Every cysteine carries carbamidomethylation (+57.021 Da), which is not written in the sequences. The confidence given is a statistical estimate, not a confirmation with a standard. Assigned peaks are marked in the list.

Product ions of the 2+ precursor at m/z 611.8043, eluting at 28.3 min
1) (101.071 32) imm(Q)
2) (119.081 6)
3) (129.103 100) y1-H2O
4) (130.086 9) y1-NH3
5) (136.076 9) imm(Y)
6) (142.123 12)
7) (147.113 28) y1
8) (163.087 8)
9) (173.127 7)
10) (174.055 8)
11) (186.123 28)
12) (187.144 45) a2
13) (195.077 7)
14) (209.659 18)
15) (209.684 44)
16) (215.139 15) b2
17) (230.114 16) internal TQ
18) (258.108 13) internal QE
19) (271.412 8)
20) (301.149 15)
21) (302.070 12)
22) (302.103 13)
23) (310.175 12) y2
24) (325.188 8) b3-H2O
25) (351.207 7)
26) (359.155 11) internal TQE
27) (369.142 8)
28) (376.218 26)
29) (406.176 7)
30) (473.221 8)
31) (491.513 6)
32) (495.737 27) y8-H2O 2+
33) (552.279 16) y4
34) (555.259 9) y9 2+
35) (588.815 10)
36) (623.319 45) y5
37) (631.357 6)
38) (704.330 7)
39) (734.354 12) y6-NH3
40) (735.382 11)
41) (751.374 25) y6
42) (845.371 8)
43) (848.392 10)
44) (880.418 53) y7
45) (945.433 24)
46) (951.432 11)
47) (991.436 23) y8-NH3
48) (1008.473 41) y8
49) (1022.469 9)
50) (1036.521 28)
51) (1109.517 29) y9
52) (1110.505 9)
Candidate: ITQEQANQYK
Estimated probability: 0.99
Chemical formula: C52H83N15O19
Mass error: -4.0 ppm
Explained intensity: 60%
Bond coverage: 8 of 9
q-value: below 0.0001
From protein: Carboxypeptidase (BSQ49_03385, A0A3Q8CX87)
Protein's organism: Liquorilactobacillus hordei
Measured neutral mass: 1221.594 Da

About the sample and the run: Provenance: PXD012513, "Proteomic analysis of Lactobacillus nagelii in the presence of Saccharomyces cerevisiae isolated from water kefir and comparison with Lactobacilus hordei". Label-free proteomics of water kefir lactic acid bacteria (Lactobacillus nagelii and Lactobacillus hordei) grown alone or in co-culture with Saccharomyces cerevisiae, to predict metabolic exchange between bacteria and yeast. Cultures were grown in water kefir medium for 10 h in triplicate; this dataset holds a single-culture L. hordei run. Conditions of this sample: organism: Liquorilactobacillus hordei; strain: TMW 1.1822; material: whole culture cells; treatment: none (single culture); time: 10 hour; medium: water kefir medium. Digested with trypsin. Peptides were fragmented with HCD and the spectra were recorded on Q Exactive HF.